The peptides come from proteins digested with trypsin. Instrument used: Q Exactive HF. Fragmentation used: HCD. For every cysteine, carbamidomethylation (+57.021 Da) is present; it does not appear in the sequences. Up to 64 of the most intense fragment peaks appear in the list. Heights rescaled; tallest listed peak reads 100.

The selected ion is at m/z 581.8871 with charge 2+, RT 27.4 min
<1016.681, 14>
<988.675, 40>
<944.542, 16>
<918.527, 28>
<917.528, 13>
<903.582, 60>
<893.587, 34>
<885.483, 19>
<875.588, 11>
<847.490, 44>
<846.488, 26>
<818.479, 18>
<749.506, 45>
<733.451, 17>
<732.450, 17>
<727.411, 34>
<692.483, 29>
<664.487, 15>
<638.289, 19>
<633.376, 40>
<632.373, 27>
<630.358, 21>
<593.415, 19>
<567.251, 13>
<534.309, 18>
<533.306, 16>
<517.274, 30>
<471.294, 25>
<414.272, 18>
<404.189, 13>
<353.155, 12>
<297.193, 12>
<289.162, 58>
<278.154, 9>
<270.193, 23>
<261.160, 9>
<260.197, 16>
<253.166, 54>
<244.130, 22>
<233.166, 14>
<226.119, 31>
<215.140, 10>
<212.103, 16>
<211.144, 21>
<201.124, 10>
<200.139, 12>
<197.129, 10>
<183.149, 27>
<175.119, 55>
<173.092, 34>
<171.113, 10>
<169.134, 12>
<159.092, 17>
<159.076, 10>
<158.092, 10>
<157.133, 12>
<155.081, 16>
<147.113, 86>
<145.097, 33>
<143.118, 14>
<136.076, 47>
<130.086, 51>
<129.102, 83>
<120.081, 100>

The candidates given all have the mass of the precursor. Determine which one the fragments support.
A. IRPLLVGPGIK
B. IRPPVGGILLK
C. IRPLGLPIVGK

The answer is A, IRPLLVGPGIK. Matched fragment ions of the b and y series: 10 for A, 6 for B and 4 for C.

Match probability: 99%
Fragment matches: y1-H2O = 129.102; y1-NH3 = 130.086; y1 = 147.113; GPG internal = 212.103; b2-NH3 = 253.166; y2 = 260.197; b2 = 270.193; y4 = 414.272; y5 = 471.294; b5 = 593.415; a6 = 664.487; b6 = 692.483; b7 = 749.506; a9 = 875.588; y9 = 893.587; b9 = 903.582
Likely also present: ASGHVDAFNDPLIDNR, charge 3, m/z 580.95; its peaks: b2 = 159.076; y1 = 175.119; y2 = 289.162; b4 = 353.155; y3 = 404.189; y4 = 517.274; b6 = 567.251; y5 = 630.358; b7 = 638.289; y6 = 727.411